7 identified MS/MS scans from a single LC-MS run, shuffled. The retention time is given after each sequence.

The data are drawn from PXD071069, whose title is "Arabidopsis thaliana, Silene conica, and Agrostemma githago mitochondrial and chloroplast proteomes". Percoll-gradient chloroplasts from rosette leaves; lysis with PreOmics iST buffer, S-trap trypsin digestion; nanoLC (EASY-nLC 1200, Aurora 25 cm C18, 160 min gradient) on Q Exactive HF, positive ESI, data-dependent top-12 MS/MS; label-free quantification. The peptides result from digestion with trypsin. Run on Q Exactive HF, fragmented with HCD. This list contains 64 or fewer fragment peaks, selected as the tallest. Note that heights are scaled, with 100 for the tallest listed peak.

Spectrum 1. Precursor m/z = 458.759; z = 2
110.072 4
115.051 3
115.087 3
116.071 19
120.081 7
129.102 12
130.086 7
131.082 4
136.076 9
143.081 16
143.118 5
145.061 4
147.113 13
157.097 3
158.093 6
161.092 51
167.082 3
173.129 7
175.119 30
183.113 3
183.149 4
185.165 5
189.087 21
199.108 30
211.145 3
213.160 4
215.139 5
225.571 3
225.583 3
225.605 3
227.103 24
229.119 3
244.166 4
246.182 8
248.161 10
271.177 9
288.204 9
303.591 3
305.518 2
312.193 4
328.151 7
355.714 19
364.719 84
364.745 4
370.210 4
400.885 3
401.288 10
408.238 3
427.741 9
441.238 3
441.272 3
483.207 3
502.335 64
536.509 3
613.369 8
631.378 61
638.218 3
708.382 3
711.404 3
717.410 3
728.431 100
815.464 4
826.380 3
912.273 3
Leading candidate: TSPETILR (confidence 99%)
What each peak is:
110.072 4 n/a
115.051 3 n/a
115.087 3 n/a
116.071 19 n/a
120.081 7 n/a
129.102 12 n/a
130.086 7 n/a
131.082 4 n/a
136.076 9 n/a
143.081 16 n/a
143.118 5 n/a
145.061 4 n/a
147.113 13 n/a
157.097 3 n/a
158.093 6 y1-NH3
161.092 51 a2
167.082 3 n/a
173.129 7 n/a
175.119 30 y1
183.113 3 n/a
183.149 4 n/a
185.165 5 n/a
189.087 21 b2
199.108 30 PE-CO internal
211.145 3 n/a
213.160 4 n/a
215.139 5 TI internal
225.571 3 n/a
225.583 3 n/a
225.605 3 n/a
227.103 24 PE internal
229.119 3 n/a
244.166 4 n/a
246.182 8 n/a
248.161 10 n/a
271.177 9 y2-NH3
288.204 9 y2
303.591 3 n/a
305.518 2 n/a
312.193 4 n/a
328.151 7 PET internal
355.714 19 y6-H2O²⁺
364.719 84 y6²⁺
364.745 4 n/a
370.210 4 n/a
400.885 3 n/a
401.288 10 y3
408.238 3 y7²⁺
427.741 9 n/a
441.238 3 PETI internal
441.272 3 n/a
483.207 3 n/a
502.335 64 y4
536.509 3 n/a
613.369 8 y5-H2O
631.378 61 y5
638.218 3 n/a
708.382 3 n/a
711.404 3 y6-NH3
717.410 3 n/a
728.431 100 y6
815.464 4 y7
826.380 3 n/a
912.273 3 n/a
Elution time: 42.5 minutes

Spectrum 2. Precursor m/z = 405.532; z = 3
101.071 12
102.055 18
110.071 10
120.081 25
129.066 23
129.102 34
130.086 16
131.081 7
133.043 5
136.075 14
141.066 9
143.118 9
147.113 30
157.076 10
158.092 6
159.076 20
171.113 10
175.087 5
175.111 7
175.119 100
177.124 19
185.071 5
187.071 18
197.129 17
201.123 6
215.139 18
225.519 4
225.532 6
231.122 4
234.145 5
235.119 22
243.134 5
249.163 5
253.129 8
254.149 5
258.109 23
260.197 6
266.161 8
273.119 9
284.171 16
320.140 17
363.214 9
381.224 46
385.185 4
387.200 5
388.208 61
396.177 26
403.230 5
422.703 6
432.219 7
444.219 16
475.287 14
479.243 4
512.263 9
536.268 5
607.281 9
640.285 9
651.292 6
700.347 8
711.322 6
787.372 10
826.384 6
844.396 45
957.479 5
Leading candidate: AGEIGSSTMPHK (confidence 99%)
What each peak is:
101.071 12 a2
102.055 18 imm. E
110.071 10 imm. H
120.081 25 n/a
129.066 23 b2
129.102 34 y1-H2O
130.086 16 y1-NH3
131.081 7 n/a
133.043 5 n/a
136.075 14 n/a
141.066 9 n/a
143.118 9 n/a
147.113 30 y1
157.076 10 n/a
158.092 6 n/a
159.076 20 n/a
171.113 10 n/a
175.087 5 n/a
175.111 7 n/a
175.119 100 n/a
177.124 19 n/a
185.071 5 n/a
187.071 18 n/a
197.129 17 n/a
201.123 6 n/a
215.139 18 n/a
225.519 4 n/a
225.532 6 n/a
231.122 4 n/a
234.145 5 n/a
235.119 22 n/a
243.134 5 n/a
249.163 5 n/a
253.129 8 n/a
254.149 5 n/a
258.109 23 b3
260.197 6 n/a
266.161 8 y2-H2O
273.119 9 n/a
284.171 16 y2
320.140 17 n/a
363.214 9 y3-H2O
381.224 46 y3
385.185 4 y7-H2O²⁺
387.200 5 n/a
388.208 61 n/a
396.177 26 n/a
403.230 5 n/a
422.703 6 y8²⁺
432.219 7 n/a
444.219 16 n/a
475.287 14 n/a
479.243 4 y9²⁺
512.263 9 y4
536.268 5 n/a
607.281 9 n/a
640.285 9 n/a
651.292 6 n/a
700.347 8 y6
711.322 6 n/a
787.372 10 y7
826.384 6 y8-H2O
844.396 45 y8
957.479 5 y9
Elution time: 18.5 minutes

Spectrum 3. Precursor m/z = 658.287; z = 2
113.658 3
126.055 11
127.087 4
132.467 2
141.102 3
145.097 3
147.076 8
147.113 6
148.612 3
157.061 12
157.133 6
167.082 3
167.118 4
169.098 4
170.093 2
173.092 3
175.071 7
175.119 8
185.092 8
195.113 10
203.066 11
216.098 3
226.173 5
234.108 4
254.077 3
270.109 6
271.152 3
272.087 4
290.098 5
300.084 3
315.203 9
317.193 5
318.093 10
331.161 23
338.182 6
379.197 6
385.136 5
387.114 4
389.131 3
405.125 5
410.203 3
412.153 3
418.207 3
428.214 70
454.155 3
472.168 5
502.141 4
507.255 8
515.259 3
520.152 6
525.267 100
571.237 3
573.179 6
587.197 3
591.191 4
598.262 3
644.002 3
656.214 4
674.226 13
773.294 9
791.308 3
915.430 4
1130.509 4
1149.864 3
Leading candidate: SDSDDATVPPPSGA (confidence 99%)
What each peak is:
113.658 3 n/a
126.055 11 n/a
127.087 4 n/a
132.467 2 n/a
141.102 3 n/a
145.097 3 AT-CO internal
147.076 8 y2
147.113 6 n/a
148.612 3 n/a
157.061 12 n/a
157.133 6 n/a
167.082 3 PS-H2O internal
167.118 4 PP-CO internal
169.098 4 n/a
170.093 2 n/a
173.092 3 AT internal
175.071 7 a2
175.119 8 n/a
185.092 8 PS internal
195.113 10 PP internal
203.066 11 b2
216.098 3 y3-H2O
226.173 5 n/a
234.108 4 y3
254.077 3 n/a
270.109 6 n/a
271.152 3 n/a
272.087 4 b3-H2O
290.098 5 b3
300.084 3 DSD-H2O internal
315.203 9 n/a
317.193 5 n/a
318.093 10 DSD internal
331.161 23 y4
338.182 6 n/a
379.197 6 PPPS internal
385.136 5 n/a
387.114 4 b4-H2O
389.131 3 SDDA internal
405.125 5 b4
410.203 3 y5-H2O
412.153 3 n/a
418.207 3 n/a
428.214 70 y5
454.155 3 n/a
472.168 5 n/a
502.141 4 b5-H2O
507.255 8 y6-H2O
515.259 3 n/a
520.152 6 b5
525.267 100 y6
571.237 3 n/a
573.179 6 b6-H2O
587.197 3 n/a
591.191 4 b6
598.262 3 n/a
644.002 3 n/a
656.214 4 n/a
674.226 13 b7-H2O
773.294 9 b8-H2O
791.308 3 b8
915.430 4 n/a
1130.509 4 n/a
1149.864 3 n/a
Elution time: 23.1 minutes

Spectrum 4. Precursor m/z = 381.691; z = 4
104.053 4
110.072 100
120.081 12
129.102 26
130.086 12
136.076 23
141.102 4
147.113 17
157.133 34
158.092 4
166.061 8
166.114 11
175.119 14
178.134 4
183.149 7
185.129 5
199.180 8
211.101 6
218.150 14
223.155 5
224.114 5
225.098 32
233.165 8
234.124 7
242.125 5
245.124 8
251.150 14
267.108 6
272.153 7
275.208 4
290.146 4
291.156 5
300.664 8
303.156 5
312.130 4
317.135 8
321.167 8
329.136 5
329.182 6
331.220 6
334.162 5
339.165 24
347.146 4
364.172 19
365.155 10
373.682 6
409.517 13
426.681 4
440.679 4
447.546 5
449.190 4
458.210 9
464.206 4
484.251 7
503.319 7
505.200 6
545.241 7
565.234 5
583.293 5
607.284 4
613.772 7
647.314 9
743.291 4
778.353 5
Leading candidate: ALLHSSHMYHEAK (confidence 99%)
What each peak is:
104.053 4 imm. M
110.072 100 imm. H
120.081 12 n/a
129.102 26 y1-H2O
130.086 12 y1-NH3
136.076 23 imm. Y
141.102 4 n/a
147.113 17 y1
157.133 34 a2
158.092 4 n/a
166.061 8 n/a
166.114 11 n/a
175.119 14 n/a
178.134 4 n/a
183.149 7 n/a
185.129 5 b2
199.180 8 n/a
211.101 6 n/a
218.150 14 y2
223.155 5 LH-CO internal
224.114 5 n/a
225.098 32 HS internal
233.165 8 n/a
234.124 7 n/a
242.125 5 n/a
245.124 8 n/a
251.150 14 LH internal
267.108 6 HE internal
272.153 7 n/a
275.208 4 n/a
290.146 4 n/a
291.156 5 n/a
300.664 8 n/a
303.156 5 n/a
312.130 4 HSS internal
317.135 8 n/a
321.167 8 n/a
329.136 5 n/a
329.182 6 y3-H2O
331.220 6 n/a
334.162 5 n/a
339.165 24 n/a
347.146 4 n/a
364.172 19 n/a
365.155 10 n/a
373.682 6 n/a
409.517 13 y10³⁺
426.681 4 n/a
440.679 4 n/a
447.546 5 n/a
449.190 4 HSSH internal
458.210 9 y7²⁺
464.206 4 n/a
484.251 7 y4
503.319 7 n/a
505.200 6 n/a
545.241 7 y9²⁺
565.234 5 n/a
583.293 5 n/a
607.284 4 n/a
613.772 7 y10²⁺
647.314 9 y5
743.291 4 n/a
778.353 5 y6
Elution time: 27.4 minutes

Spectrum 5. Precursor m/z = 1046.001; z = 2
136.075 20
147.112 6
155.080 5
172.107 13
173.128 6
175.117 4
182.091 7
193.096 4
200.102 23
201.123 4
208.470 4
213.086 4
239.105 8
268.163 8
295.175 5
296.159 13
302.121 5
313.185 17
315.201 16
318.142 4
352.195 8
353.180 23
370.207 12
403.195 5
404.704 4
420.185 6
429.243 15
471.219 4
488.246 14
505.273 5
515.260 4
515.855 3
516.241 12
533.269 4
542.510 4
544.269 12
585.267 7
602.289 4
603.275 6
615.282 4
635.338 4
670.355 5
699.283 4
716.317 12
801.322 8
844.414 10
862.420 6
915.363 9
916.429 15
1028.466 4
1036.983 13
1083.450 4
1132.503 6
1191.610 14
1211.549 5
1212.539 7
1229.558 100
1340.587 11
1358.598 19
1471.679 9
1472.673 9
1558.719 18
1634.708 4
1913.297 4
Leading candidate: QALGYSLEPSESLGDDNPAK (confidence 99%)
What each peak is:
136.075 20 imm. Y
147.112 6 y1
155.080 5 n/a
172.107 13 a2
173.128 6 n/a
175.117 4 n/a
182.091 7 b2-H2O
193.096 4 n/a
200.102 23 b2
201.123 4 y2-NH3
208.470 4 n/a
213.086 4 n/a
239.105 8 n/a
268.163 8 n/a
295.175 5 b3-H2O
296.159 13 b3-NH3
302.121 5 n/a
313.185 17 b3
315.201 16 y3
318.142 4 n/a
352.195 8 b4-H2O
353.180 23 b4-NH3
370.207 12 b4
403.195 5 n/a
404.704 4 n/a
420.185 6 n/a
429.243 15 y4
471.219 4 n/a
488.246 14 n/a
505.273 5 a5
515.260 4 b5-H2O
515.855 3 n/a
516.241 12 b5-NH3
533.269 4 b5
542.510 4 n/a
544.269 12 y5
585.267 7 n/a
602.289 4 b6-H2O
603.275 6 b6-NH3
615.282 4 y12²⁺
635.338 4 n/a
670.355 5 n/a
699.283 4 y7-NH3
716.317 12 y7
801.322 8 n/a
844.414 10 b8-H2O
862.420 6 b8
915.363 9 n/a
916.429 15 y9
1028.466 4 n/a
1036.983 13 parent-H2O²⁺
1083.450 4 n/a
1132.503 6 y11
1191.610 14 n/a
1211.549 5 y12-H2O
1212.539 7 y12-NH3
1229.558 100 y12
1340.587 11 y13-H2O
1358.598 19 y13
1471.679 9 y14
1472.673 9 y14 M+1
1558.719 18 y15
1634.708 4 n/a
1913.297 4 n/a
Elution time: 84.7 minutes

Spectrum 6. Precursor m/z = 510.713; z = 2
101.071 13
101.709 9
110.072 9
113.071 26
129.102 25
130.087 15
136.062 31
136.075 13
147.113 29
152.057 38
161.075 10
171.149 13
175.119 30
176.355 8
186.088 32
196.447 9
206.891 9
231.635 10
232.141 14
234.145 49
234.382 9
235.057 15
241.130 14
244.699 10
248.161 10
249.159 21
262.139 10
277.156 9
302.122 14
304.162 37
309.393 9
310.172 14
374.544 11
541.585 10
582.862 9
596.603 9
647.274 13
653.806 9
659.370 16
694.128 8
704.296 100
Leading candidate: GAGMGGGNDER (confidence 99%)
What each peak is:
101.071 13 a2
101.709 9 n/a
110.072 9 n/a
113.071 26 n/a
129.102 25 n/a
130.087 15 n/a
136.062 31 n/a
136.075 13 n/a
147.113 29 n/a
152.057 38 n/a
161.075 10 n/a
171.149 13 n/a
175.119 30 y1
176.355 8 n/a
186.088 32 b3
196.447 9 n/a
206.891 9 n/a
231.635 10 n/a
232.141 14 n/a
234.145 49 n/a
234.382 9 n/a
235.057 15 n/a
241.130 14 n/a
244.699 10 n/a
248.161 10 n/a
249.159 21 n/a
262.139 10 n/a
277.156 9 n/a
302.122 14 n/a
304.162 37 y2
309.393 9 n/a
310.172 14 n/a
374.544 11 n/a
541.585 10 n/a
582.862 9 n/a
596.603 9 n/a
647.274 13 y6
653.806 9 n/a
659.370 16 n/a
694.128 8 n/a
704.296 100 y7
Elution time: 5.8 minutes

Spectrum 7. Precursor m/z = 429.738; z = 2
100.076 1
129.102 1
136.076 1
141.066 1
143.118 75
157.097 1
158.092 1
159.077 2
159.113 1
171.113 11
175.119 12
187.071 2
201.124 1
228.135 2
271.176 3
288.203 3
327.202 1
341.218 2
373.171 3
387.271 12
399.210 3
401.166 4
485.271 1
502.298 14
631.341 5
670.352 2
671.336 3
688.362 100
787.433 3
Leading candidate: AVGEDVIR (confidence 99%)
What each peak is:
100.076 1 n/a
129.102 1 VG-CO internal
136.076 1 n/a
141.066 1 n/a
143.118 75 a2
157.097 1 VG internal
158.092 1 y1-NH3
159.077 2 GE-CO internal
159.113 1 n/a
171.113 11 b2
175.119 12 y1
187.071 2 GE internal
201.124 1 n/a
228.135 2 b3
271.176 3 y2-NH3
288.203 3 y2
327.202 1 n/a
341.218 2 n/a
373.171 3 n/a
387.271 12 y3
399.210 3 n/a
401.166 4 VGED internal
485.271 1 y4-NH3
502.298 14 y4
631.341 5 y5
670.352 2 y6-H2O
671.336 3 y6-NH3
688.362 100 y6
787.433 3 y7
Elution time: 28.7 minutes